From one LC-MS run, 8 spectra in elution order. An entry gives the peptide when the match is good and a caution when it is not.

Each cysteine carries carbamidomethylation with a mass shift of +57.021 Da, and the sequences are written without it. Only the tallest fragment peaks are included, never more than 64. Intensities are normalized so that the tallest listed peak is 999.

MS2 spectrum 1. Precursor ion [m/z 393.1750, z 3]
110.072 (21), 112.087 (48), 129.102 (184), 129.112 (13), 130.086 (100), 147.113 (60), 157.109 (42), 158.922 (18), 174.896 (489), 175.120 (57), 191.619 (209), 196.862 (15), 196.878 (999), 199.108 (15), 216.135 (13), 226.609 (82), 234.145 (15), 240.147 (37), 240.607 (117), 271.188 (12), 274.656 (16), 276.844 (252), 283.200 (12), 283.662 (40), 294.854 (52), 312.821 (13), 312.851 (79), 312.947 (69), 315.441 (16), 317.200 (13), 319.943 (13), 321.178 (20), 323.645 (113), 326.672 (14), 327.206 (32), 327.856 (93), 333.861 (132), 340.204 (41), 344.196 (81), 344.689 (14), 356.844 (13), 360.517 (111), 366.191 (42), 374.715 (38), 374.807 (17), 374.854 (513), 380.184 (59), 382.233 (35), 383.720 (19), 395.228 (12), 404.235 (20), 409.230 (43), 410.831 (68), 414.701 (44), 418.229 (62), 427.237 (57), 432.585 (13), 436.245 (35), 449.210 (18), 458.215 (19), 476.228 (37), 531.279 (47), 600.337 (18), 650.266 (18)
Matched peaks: 147.113 is y1, 234.145 is y2, 321.178 is y3, 157.109 is b2++, 240.607 is b3++, 129.102 is y1-H2O, 130.086 is y1-NH3, 216.135 is y2-H2O, 600.337 is y6-H3PO4, 382.233 is b3-H3PO4, 191.619 is b3-H3PO4++, 240.147 is b4-H3PO4++, 323.645 is b5-H3PO4++, 380.184 is b6-H3PO4++, 129.112 is a1, 360.517 is precursor-H3PO4+++, 112.087 is R-NH3 immonium
Best hit: RRS(ph)PS(ph)LSSK (confidence 0.75); RRS(ph)PSLSS(ph)K (confidence 0.10); RRS(ph)PSLS(ph)SK (confidence 0.10)

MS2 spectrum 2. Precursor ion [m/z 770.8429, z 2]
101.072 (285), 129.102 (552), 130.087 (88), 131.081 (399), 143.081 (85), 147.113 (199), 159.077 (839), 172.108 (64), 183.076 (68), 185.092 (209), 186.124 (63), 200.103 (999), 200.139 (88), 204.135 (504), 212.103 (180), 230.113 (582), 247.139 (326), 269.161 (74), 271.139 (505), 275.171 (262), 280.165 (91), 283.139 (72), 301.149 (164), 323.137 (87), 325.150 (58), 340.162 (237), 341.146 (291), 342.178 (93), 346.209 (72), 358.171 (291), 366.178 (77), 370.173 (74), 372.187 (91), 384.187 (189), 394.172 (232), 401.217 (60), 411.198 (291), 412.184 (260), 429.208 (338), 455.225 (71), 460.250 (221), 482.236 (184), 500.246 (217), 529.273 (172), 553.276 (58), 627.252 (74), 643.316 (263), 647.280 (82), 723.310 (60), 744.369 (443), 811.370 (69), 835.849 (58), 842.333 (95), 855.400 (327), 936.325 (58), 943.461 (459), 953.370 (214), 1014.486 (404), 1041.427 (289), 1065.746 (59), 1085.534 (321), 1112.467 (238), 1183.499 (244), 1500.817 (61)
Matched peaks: 147.113 is y1, 204.135 is y2, 275.171 is y3, 346.209 is y4, 460.250 is y5, 627.252 is y6, 842.333 is y8, 1041.427 is y10, 1112.467 is y11, 1183.499 is y12, 159.077 is b2, 230.113 is b3, 358.171 is b4, 429.208 is b5, 500.246 is b6, 129.102 is y1-H2O, 130.087 is y1-NH3, 186.124 is y2-H2O, 529.273 is y6-H3PO4, 643.316 is y7-H3PO4, 744.369 is y8-H3PO4, 953.370 is y9-NH3, 943.461 is y10-H3PO4, 1014.486 is y11-H3PO4, 1085.534 is y12-H3PO4, 647.280 is y13-H2O++, 212.103 is b3-H2O, 340.162 is b4-H2O, 341.146 is b4-NH3, 411.198 is b5-H2O, 412.184 is b5-NH3, 482.236 is b6-H2O, 553.276 is b7-H2O, 131.081 is a2, 401.217 is a5, 143.081 is int(AA), 172.108 is int(AQ-CO), 200.103 is int(AQ), 271.139 is int(AAQ), 283.139 is int(AQT-H2O), 301.149 is int(AQT), 342.178 is int(AAQA), 372.187 is int(AAQT), 101.072 is Q immonium
Best hit: SAAQAAAQTNS(ph)NAAGK (confidence 0.99)
Theoretical neutral mass: 1539.6679 Da | Precursor error: +2.2 ppm | Bonds covered: 12 of 15 | Order not shown by the fragments: S1-A2, A7-Q8, T9-N10

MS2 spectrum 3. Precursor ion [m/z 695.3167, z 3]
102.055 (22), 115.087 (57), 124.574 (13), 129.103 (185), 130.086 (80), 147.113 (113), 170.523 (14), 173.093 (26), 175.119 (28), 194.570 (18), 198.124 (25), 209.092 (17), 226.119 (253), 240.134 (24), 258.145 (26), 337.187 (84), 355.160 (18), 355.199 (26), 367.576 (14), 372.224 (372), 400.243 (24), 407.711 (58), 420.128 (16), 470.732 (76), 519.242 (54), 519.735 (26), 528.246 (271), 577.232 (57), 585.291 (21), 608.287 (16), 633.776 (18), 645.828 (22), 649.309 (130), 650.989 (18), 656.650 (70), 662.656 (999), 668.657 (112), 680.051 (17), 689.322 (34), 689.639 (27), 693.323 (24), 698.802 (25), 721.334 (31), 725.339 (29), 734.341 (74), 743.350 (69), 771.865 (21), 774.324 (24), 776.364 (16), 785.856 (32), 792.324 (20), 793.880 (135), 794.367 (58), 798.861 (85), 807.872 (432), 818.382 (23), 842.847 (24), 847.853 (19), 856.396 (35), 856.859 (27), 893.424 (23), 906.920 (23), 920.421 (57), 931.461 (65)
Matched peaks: 147.113 is y1, 372.224 is y3, 818.382 is y7, 931.461 is y8, 842.847 is y15++, 400.243 is b3, 407.711 is b7++, 577.232 is b10++, 633.776 is b11++, 856.859 is b15++, 129.103 is y1-H2O, 130.086 is y1-NH3, 258.145 is y2-NH3, 355.199 is y3-NH3, 585.291 is y5-NH3, 470.732 is b9-H3PO4++, 528.246 is b10-H3PO4++, 649.309 is b12-H3PO4++, 743.350 is b14-H3PO4++, 807.872 is b15-H3PO4++, 847.853 is b15-H2O++, 856.396 is b16-H3PO4++, 920.421 is b17-H3PO4++, 662.656 is precursor-H3PO4+++, 689.639 is precursor-NH3+++, 198.124 is int(PQ-CO), 226.119 is int(PQ), 355.160 is int(EPQ), 102.055 is E immonium
Best hit: RSRPTSEGS(ph)DIESTEPQK (confidence 0.95)
Theoretical neutral mass: 2082.9219 Da | Precursor error: +3.1 ppm | Bonds covered: 6 of 17 | Order not shown by the fragments: R1-R3, P4-E7, G8-D10, E12-E15, P16-Q17

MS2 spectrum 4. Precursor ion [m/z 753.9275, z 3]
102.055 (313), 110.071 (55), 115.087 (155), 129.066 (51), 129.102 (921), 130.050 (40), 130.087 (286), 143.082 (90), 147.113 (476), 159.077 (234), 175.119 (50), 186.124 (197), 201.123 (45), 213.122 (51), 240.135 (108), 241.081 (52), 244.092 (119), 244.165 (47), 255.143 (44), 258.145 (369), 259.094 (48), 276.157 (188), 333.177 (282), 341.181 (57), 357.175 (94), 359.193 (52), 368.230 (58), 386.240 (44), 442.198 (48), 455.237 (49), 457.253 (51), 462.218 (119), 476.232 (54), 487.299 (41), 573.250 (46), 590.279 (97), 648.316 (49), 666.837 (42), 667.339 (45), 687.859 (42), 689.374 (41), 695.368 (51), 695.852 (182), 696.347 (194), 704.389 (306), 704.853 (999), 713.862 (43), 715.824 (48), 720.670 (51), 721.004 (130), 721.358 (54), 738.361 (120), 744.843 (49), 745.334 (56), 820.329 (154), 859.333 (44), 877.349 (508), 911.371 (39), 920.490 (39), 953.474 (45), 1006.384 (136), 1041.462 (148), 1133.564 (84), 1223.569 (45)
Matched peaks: 147.113 is y1, 276.157 is y2, 333.177 is y3, 462.218 is y4, 590.279 is y5, 820.329 is y7, 877.349 is y8, 1006.384 is y9, 159.077 is b2, 258.145 is b3, 359.193 is b4, 129.102 is y1-H2O, 130.087 is y1-NH3, 573.250 is y5-NH3, 859.333 is y8-H2O, 240.135 is b3-H2O, 341.181 is b4-H2O, 102.055 is E immonium
Best hit: TGVTSTS(ph)DS(ph)EEEGDDQEGEK (confidence 0.35); TGVTST(ph)SDS(ph)EEEGDDQEGEK (confidence 0.15); TGVTST(ph)S(ph)DSEEEGDDQEGEK (confidence 0.15); TGVTS(ph)TSDS(ph)EEEGDDQEGEK (confidence 0.10)

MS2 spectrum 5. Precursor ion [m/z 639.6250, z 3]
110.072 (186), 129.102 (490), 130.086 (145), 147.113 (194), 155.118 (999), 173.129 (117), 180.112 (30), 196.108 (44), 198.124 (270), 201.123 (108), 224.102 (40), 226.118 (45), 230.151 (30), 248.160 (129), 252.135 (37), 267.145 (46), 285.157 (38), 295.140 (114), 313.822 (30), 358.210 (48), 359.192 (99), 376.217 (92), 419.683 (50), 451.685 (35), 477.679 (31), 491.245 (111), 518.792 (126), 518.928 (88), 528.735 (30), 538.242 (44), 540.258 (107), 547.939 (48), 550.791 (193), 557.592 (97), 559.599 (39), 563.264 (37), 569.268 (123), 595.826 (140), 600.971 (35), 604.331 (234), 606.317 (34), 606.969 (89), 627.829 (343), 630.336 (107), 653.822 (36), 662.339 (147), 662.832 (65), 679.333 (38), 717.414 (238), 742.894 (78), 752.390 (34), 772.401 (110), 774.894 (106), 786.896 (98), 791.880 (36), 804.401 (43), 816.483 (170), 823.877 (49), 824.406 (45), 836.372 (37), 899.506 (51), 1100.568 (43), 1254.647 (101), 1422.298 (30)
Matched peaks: 147.113 is y1, 248.160 is y2, 376.217 is y3, 491.245 is y4, 604.331 is y5, 717.414 is y6, 816.483 is y7, 1100.568 is y9, 550.791 is y9++, 1254.647 is y11, 627.829 is y11++, 201.123 is b2, 477.679 is b8++, 129.102 is y1-H2O, 130.086 is y1-NH3, 230.151 is y2-H2O, 358.210 is y3-H2O, 359.192 is y3-NH3, 518.792 is y9-CH4SO++, 595.826 is y11-CH4SO++, 662.339 is y12-H3PO4++, 173.129 is a2, 606.969 is precursor-H3PO4+++, 538.242 is int(PGHM(ox)V), 110.072 is H immonium
Best hit: ISS(ph)KS(ph)PGHM(ox)VILDQTK (confidence 0.90); IS(ph)SKS(ph)PGHM(ox)VILDQTK (confidence 0.05)
Theoretical neutral mass: 1915.8516 Da | Precursor error: +0.8 ppm | Bonds covered: 11 of 15 | Order not shown by the fragments: I1-S2, S3-S5, P6-G7

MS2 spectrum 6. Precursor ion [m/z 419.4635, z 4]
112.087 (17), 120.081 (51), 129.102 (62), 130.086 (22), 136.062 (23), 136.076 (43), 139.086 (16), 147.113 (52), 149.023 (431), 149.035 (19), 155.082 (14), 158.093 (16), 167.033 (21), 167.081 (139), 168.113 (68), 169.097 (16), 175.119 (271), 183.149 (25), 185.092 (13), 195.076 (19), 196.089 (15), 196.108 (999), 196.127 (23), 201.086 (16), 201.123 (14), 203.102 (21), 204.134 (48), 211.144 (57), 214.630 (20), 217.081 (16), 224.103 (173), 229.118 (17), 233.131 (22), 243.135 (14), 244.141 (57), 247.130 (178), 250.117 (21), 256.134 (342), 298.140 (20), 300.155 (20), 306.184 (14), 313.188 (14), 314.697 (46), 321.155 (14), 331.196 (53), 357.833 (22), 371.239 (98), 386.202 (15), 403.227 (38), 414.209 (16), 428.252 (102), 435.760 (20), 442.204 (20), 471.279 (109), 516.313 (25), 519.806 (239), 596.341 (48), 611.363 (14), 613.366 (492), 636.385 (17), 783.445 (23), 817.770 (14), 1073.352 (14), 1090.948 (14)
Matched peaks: 175.119 is y1, 314.697 is y5++, 371.239 is y6++, 435.760 is y7++, 471.279 is y8++, 519.806 is y9++, 244.141 is b2, 158.093 is y1-NH3, 611.363 is y5-NH3, 306.184 is y5-NH3++, 442.204 is b4-H3PO4, 112.087 is R-NH3 immonium
Best hit: RSES(ph)PPAELPSLRR (confidence 0.98)
Theoretical neutral mass: 1673.8250 Da | Precursor error: -0.1 ppm | Bonds covered: 7 of 13 | Order not shown by the fragments: R1-S2, E3-P5, P10-R13

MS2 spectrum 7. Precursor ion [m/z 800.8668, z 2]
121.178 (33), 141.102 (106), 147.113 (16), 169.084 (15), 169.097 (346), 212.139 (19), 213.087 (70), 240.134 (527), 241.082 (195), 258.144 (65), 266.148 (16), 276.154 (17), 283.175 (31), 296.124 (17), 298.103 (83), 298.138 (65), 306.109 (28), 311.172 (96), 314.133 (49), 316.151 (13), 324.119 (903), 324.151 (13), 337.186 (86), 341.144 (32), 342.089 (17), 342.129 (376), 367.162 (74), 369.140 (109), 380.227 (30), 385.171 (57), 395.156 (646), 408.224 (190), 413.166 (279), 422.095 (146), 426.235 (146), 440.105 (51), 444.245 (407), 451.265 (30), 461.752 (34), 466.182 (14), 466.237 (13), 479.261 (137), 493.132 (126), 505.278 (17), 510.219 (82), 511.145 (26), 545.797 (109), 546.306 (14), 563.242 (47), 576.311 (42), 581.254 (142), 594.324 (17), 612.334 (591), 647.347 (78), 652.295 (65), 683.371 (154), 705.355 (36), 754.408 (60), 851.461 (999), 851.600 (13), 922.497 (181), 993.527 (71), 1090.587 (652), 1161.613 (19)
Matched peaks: 147.113 is y1, 276.154 is y2, 444.245 is y4, 612.334 is y6, 683.371 is y7, 754.408 is y8, 851.461 is y9, 426.235 is y9++, 922.497 is y10, 461.752 is y10++, 993.527 is y11, 1090.587 is y12, 545.797 is y12++, 1161.613 is y13, 440.105 is b3, 511.145 is b4, 258.144 is y2-H2O, 594.324 is y6-H2O, 241.082 is b2-H3PO4, 342.129 is b3-H3PO4, 422.095 is b3-H2O, 413.166 is b4-H3PO4, 493.132 is b4-H2O, 510.219 is b5-H3PO4, 581.254 is b6-H3PO4, 652.295 is b7-H3PO4, 141.102 is int(AP-CO), 169.097 is int(AP), 240.134 is int(APA), 266.148 is int(PAP), 298.138 is int(PAE), 311.172 is int(APAA), 337.186 is int(PAAP), 408.224 is int(PAAPA), 479.261 is int(PAAPAA), 505.278 is int(PAAPAP)
Best hit: (ac)-S(ph)ETAPAAPAAPAPAEK (confidence 0.98)
Theoretical neutral mass: 1599.7182 Da | Precursor error: +0.5 ppm | Bonds covered: 11 of 15 | Order not shown by the fragments: S1-T3, P11-A12, P13-A14

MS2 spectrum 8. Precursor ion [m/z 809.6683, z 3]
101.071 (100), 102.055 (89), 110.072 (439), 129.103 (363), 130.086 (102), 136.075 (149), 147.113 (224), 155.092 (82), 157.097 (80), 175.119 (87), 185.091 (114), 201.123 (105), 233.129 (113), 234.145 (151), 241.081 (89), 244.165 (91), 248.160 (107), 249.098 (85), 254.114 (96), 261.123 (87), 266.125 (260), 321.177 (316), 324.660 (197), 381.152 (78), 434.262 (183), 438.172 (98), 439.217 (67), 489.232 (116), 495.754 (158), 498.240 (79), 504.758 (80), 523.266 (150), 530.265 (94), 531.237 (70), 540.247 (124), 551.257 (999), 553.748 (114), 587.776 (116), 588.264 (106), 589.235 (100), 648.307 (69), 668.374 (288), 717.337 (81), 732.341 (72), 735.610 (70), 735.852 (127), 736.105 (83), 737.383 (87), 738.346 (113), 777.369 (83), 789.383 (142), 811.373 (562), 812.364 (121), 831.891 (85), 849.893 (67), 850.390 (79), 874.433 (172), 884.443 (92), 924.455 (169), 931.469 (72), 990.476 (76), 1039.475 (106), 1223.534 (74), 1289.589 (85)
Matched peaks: 147.113 is y1, 234.145 is y2, 321.177 is y3, 434.262 is y4, 668.374 is y6, 553.748 is y10++, 266.125 is b2, 381.152 is b3, 438.172 is b4, 551.257 is b5, 648.307 is b6, 324.660 is b6++, 811.373 is b7, 924.455 is b8, 1039.475 is b9, 129.103 is y1-H2O, 130.086 is y1-NH3, 504.758 is y10-H3PO4++, 588.264 is y11-H3PO4++, 249.098 is b2-NH3, 1223.534 is b11-H3PO4, 523.266 is a5, 157.097 is int(PS-CO), 185.091 is int(PS), 201.123 is int(LS), 233.129 is int(PY-CO), 261.123 is int(PY), 489.232 is int(PYID), 101.071 is Q immonium, 110.072 is H immonium, 136.075 is Y immonium
Best hit: HQDGLPYIDDS(ph)PSSS(ph)PHLSSK (confidence 0.85); HQDGLPYIDDS(ph)PS(ph)SSPHLSSK (confidence 0.10); HQDGLPYIDDS(ph)PSS(ph)SPHLSSK (confidence 0.05)
Theoretical neutral mass: 2425.9829 Da | Precursor error: +0.1 ppm | Bonds covered: 14 of 20 | Order not shown by the fragments: H1-Q2, D10-S11, P12-S15, P16-H17

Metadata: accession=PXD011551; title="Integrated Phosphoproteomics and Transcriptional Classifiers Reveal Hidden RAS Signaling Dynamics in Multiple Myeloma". Sample source (organism): Homo sapiens. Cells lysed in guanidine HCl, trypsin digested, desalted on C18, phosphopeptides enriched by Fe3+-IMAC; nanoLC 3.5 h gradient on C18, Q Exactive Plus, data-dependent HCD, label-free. Sample details: health: multiple myeloma; strain: AMO-1; extract: phosphopeptide enrichment (Fe3+-IMAC). The peptides come from proteins digested with trypsin. Acquisition details: instrument Q Exactive Plus, fragmentation HCD.